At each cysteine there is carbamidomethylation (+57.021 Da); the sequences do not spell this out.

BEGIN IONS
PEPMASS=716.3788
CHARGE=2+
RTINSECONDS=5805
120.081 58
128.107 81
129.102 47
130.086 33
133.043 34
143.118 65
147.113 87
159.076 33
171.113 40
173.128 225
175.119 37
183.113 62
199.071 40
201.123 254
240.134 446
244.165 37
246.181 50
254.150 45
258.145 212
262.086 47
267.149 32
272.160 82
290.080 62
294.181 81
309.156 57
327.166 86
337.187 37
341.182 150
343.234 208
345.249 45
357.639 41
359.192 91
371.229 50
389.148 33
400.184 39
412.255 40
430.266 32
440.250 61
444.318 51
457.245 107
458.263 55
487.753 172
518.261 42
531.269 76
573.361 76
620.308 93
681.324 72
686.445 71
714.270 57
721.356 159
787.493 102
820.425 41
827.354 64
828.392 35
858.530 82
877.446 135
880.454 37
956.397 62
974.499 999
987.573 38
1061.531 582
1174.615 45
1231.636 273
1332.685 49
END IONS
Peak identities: 120.081 = imm. F; 129.102 = y1-H2O; 130.086 = y1-NH3; 143.118 = int. GL-CO; 147.113 = y1; 159.076 = int. TG; 171.113 = int. GL; 173.128 = a2; 183.113 = b2-H2O; 201.123 = b2; 240.134 = b3-H2O; 254.150 = int. PGV; 258.145 = b3; 272.160 = int. TGL; 294.181 = y2; 341.182 = int. SPGV; 343.234 = a4; 359.192 = int. TGLS; 371.229 = b4; 430.266 = a5; 440.250 = b5-H2O; 457.245 = y3; 458.263 = b5; 487.753 = y8²⁺; 518.261 = int. PGVTY; 531.269 = y9²⁺; 620.308 = y4; 681.324 = int. PGVTYY; 721.356 = y5; 820.425 = y6; 877.446 = y7; 974.499 = y8; 1061.531 = y9; 1174.615 = y10; 1231.636 = y11; 1332.685 = y12
ID: VTGLSPGVTYYFK (confidence 99%)
Calculated monoisotopic mass: 1430.7446 Da; Explained intensity: 78%; Cleavages seen: 12 of 12; Precursor neutral mass: 1430.743 Da; Residues the ladder does not order: none

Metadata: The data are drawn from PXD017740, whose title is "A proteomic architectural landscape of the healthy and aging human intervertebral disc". The sample originates from Homo sapiens. Sample conditions: material: intervertebral disc; extract: 4M guanidine hydrochloride extract, tryptic peptides; fraction: high pH reversed-phase fraction 2. The digest was prepared with trypsin. Note that the data were acquired on Orbitrap Fusion Lumos with HCD fragmentation.